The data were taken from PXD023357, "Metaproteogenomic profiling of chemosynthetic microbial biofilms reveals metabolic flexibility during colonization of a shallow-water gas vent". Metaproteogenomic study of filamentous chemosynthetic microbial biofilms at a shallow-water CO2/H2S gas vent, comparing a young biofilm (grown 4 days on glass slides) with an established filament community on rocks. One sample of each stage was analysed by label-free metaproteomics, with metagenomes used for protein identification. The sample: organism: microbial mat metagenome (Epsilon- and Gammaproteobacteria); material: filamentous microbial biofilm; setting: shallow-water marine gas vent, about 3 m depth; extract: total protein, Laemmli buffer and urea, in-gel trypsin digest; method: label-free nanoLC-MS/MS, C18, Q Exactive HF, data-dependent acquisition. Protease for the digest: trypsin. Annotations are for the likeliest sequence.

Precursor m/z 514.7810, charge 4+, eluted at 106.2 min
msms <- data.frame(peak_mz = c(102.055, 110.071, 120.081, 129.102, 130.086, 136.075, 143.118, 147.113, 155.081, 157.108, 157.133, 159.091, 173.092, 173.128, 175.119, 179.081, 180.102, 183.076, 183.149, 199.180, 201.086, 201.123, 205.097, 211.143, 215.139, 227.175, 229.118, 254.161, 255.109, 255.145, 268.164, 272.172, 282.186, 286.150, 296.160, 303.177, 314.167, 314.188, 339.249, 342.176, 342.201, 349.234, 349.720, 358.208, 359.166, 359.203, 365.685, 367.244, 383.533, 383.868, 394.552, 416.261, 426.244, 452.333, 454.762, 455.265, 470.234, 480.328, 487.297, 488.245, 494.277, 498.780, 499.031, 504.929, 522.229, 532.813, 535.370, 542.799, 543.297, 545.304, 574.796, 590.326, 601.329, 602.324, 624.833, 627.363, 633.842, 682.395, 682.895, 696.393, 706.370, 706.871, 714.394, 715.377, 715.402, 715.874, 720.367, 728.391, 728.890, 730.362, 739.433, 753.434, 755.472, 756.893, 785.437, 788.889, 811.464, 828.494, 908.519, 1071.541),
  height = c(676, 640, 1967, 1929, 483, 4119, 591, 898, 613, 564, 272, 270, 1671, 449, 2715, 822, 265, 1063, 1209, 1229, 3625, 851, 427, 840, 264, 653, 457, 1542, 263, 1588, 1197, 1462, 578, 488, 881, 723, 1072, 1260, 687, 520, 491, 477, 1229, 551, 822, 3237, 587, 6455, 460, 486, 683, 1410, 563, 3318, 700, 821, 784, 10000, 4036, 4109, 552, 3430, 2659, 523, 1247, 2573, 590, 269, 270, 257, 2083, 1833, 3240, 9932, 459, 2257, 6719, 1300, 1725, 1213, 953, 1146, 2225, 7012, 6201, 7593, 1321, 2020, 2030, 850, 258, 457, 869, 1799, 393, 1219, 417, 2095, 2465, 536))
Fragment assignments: [(102.055, "immonium E"), (136.075, "immonium Y"), (157.108, "y1-H2O"), (175.119, "y1"), (183.149, "PL-CO internal"), (199.180, "LI-CO internal"), (211.143, "PL internal"), (227.175, "LI internal"), (254.161, "b2"), (255.145, "y2-NH3"), (272.172, "y2"), (314.188, "b5 2+"), (339.249, "a3"), (342.176, "y3-NH3"), (349.234, "b3-H2O"), (359.166, "SDR internal"), (359.203, "y3"), (367.244, "b3"), (383.533, "b9 3+"), (383.868, "b9 3+ M+1"), (452.333, "a4"), (454.762, "y8 2+"), (470.234, "y4-H2O"), (480.328, "b4"), (488.245, "y4"), (498.780, "precursor-CH4SO 4+"), (499.031, "precursor-CH4SO 4+ M+1"), (522.229, "YSDR internal"), (532.813, "y9 2+"), (574.796, "b9 2+"), (590.326, "y10 2+"), (601.329, "y5"), (624.833, "y11-H2O 2+"), (627.363, "b5"), (633.842, "y11 2+"), (706.370, "y12-H2O 2+"), (706.871, "y12-H2O 2+ M+1"), (715.377, "y12 2+"), (715.874, "y12 2+ M+1"), (728.391, "b12 2+"), (728.890, "b12 2+ M+1"), (756.893, "y13-CH4SO 2+"), (788.889, "y13 2+"), (811.464, "y7"), (908.519, "y8")]
Putative IDs:
- RPLIM(+15.99)YSDRPPLLESPR (99%)
Modified residues: oxidation on M5
Calculated monoisotopic mass: 2055.0935 Da
Mass error: +0.7 ppm
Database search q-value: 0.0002
Order not fixed by the main ion series: R1-P2, P11-L12